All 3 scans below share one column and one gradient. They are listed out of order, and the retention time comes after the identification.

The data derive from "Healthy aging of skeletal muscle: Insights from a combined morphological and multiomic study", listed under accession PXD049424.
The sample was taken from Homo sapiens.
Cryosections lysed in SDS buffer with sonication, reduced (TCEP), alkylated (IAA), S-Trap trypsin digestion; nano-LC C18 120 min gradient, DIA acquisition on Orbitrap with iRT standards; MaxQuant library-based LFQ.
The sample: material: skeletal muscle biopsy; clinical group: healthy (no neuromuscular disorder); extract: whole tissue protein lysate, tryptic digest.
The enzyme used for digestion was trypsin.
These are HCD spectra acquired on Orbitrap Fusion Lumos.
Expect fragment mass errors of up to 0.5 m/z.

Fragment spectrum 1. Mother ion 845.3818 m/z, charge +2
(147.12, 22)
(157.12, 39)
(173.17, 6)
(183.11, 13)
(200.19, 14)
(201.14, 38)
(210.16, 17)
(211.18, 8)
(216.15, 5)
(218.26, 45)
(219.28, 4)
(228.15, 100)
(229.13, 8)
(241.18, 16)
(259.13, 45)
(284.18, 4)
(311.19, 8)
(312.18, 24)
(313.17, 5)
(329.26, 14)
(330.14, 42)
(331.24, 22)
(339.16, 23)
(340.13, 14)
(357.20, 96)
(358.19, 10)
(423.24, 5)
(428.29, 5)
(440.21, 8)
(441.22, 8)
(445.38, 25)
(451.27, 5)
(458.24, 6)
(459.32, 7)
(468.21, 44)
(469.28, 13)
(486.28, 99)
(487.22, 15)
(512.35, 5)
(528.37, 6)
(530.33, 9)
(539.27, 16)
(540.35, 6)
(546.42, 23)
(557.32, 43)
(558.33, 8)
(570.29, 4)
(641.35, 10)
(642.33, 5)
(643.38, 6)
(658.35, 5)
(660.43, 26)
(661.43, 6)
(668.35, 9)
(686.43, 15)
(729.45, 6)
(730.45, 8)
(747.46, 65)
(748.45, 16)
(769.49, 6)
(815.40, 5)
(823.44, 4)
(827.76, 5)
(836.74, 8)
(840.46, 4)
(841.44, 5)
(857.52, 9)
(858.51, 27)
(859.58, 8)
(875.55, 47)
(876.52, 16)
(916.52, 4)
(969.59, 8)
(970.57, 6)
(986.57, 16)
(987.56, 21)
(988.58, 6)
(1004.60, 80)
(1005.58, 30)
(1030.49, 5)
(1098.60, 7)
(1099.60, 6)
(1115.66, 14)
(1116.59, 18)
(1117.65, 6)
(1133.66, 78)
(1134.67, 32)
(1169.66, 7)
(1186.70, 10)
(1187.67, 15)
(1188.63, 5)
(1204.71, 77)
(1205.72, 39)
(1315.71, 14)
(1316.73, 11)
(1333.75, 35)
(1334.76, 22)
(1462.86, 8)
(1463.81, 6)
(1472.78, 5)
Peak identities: {"147.12": "y1 +K", "218.26": "y2 +A", "445.38": "y4 +NL", "546.42": "y5 +T", "660.43": "y6 +N", "747.46": "y7 +S", "875.55": "y8 +Q", "1004.60": "y9 +E", "1133.66": "y10 +E", "1204.71": "y11 +A", "1333.75": "y12 +E", "1462.86": "y13 +E", "157.12": "b1 +(+27.99)-Q", "228.15": "b2 +A", "357.20": "b3 +E", "486.28": "b4 +E", "557.32": "b5 +A", "686.43": "b6 +E", "815.40": "b7 +E", "1030.49": "b9 +QS", "1472.78": "b13", "428.29": "y4-17", "528.37": "y5-18", "643.38": "y6-17", "729.45": "y7-18", "730.45": "y7-17", "857.52": "y8-18", "858.51": "y8-17", "986.57": "y9-18", "987.56": "y9-17", "1115.66": "y10-18", "1186.70": "y11-18", "1187.67": "y11-17", "1315.71": "y12-18", "210.16": "b2-18", "339.16": "b3-18", "468.21": "b4-18", "539.27": "b5-18", "668.35": "b6-18", "329.26": "a3", "458.24": "a4", "658.35": "a6", "200.19": "a2 or y2-18", "1116.59": "y10-17 or a10", "358.19": "b3 isotope", "487.22": "b4 isotope", "558.33": "b5 isotope", "661.43": "y6 isotope", "748.45": "y7 isotope", "859.58": "y8-17 isotope", "876.52": "y8 isotope", "988.58": "y9-17 isotope", "1005.58": "y9 isotope", "1134.67": "y10 isotope", "1188.63": "y11-17 isotope", "1205.72": "y11 isotope", "1334.76": "y12 isotope", "1463.81": "y13 isotope"}
Best candidate: (+27.99)-QAEEAEEQSNTNLAK (prob. 0.85)
Retention time: 24.5 min

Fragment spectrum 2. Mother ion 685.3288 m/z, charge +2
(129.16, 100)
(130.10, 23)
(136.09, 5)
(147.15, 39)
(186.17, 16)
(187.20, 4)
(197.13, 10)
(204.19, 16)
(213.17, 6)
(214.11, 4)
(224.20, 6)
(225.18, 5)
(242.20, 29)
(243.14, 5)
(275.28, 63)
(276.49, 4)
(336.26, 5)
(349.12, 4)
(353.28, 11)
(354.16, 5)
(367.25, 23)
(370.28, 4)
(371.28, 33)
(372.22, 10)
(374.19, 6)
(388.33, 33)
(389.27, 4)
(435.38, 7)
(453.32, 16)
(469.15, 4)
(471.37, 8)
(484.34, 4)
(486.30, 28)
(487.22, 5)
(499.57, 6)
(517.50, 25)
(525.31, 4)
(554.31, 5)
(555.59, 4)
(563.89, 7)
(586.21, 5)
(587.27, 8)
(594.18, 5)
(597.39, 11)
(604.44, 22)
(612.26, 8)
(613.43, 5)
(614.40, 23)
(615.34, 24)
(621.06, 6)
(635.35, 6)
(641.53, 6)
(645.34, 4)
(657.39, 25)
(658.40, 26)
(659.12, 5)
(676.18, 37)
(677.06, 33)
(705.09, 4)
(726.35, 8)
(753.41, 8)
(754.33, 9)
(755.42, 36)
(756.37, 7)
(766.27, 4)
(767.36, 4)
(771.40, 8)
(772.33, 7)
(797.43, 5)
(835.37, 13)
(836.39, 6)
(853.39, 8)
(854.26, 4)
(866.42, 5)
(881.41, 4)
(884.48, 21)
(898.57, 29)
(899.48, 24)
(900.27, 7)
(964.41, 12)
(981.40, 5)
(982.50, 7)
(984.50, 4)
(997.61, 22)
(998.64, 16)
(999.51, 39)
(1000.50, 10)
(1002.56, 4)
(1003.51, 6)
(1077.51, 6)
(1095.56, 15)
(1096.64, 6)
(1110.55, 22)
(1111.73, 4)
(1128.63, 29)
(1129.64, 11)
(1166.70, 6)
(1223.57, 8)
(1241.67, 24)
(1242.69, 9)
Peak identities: {"147.15": "y1 +K", "275.28": "y2 +K", "388.33": "y3 +L", "517.50": "y4 +E", "604.44": "y5 +S", "755.42": "y6 +C(+47.98)", "884.48": "y7 +E", "999.51": "y8 +D", "1128.63": "y9 +E", "1241.67": "y10 +L", "242.20": "b2 +KL", "371.28": "b3 +E", "486.30": "b4 +D", "615.34": "b5 +E", "766.27": "b6 +C(+47.98)", "853.39": "b7 +S", "1095.56": "b9 +EL", "1223.57": "b10 +K", "129.16": "y1-18", "866.42": "y7-18", "981.40": "y8-18", "1110.55": "y9-18", "224.20": "b2-18", "353.28": "b3-18", "597.39": "b5-18", "835.37": "b7-18", "964.41": "b8-18", "1077.51": "b9-18", "676.18": "p-18(2+)", "372.22": "b3 isotope", "389.27": "y3 isotope", "487.22": "b4 isotope", "756.37": "y6 isotope", "854.26": "b7 isotope", "1000.50": "y8 isotope", "1096.64": "b9 isotope", "1111.73": "y9-18 isotope", "1129.64": "y9 isotope", "1242.69": "y10 isotope"}
Best candidate: KLEDEC(+47.98)SELKK (prob. 0.90)
Retention time: 5.8 min

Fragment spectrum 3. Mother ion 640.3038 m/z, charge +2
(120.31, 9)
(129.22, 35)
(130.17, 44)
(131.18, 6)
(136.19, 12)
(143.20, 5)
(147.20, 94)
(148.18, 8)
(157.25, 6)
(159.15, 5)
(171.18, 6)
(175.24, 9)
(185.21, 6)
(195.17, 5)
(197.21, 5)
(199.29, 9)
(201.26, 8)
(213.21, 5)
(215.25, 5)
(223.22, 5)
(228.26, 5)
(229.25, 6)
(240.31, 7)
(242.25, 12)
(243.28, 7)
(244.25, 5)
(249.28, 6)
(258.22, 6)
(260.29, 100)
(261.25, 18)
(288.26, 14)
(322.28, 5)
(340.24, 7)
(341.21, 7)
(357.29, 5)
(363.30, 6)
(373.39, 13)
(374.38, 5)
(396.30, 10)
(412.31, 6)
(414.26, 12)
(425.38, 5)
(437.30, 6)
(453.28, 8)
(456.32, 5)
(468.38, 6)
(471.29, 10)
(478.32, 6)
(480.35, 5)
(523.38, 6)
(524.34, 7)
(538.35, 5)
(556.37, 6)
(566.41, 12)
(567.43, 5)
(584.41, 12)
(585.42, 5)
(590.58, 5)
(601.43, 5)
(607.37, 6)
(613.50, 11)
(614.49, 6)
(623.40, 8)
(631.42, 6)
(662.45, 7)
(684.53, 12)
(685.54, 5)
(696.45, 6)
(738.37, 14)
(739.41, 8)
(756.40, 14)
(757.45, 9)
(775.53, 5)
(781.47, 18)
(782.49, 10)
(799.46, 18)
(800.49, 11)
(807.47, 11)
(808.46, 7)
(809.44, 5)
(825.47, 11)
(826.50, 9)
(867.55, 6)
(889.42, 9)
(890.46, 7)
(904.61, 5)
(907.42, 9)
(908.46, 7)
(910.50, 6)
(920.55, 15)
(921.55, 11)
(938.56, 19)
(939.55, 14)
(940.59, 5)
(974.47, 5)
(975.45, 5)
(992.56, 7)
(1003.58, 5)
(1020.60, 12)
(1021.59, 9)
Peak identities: {"147.20": "y1 +K", "260.29": "y2 +I", "373.39": "y3 +I", "524.34": "y4 +C(+47.98)", "696.45": "y6 +GD", "1003.58": "y9 +HGL", "414.26": "b3 +EFH", "471.29": "b4 +G", "584.41": "b5 +L", "756.40": "b7 +GD", "907.42": "b8 +C(+47.98)", "1020.60": "b9 +I", "129.22": "y1-18", "130.17": "y1-17", "242.25": "y2-18", "453.28": "b4-18", "566.41": "b5-18", "623.40": "b6-18", "738.37": "b7-18", "889.42": "b8-18", "249.28": "a2", "556.37": "a5", "396.30": "b3-18 or y7-18(2+)", "120.31": "immonium F", "567.43": "b5-18 isotope", "585.42": "b5 isotope", "739.41": "b7-18 isotope", "757.45": "b7 isotope", "1021.59": "b9 isotope"}
Best candidate: EFHGLGDC(+47.98)IIK (prob. 0.90)
Retention time: 50.1 min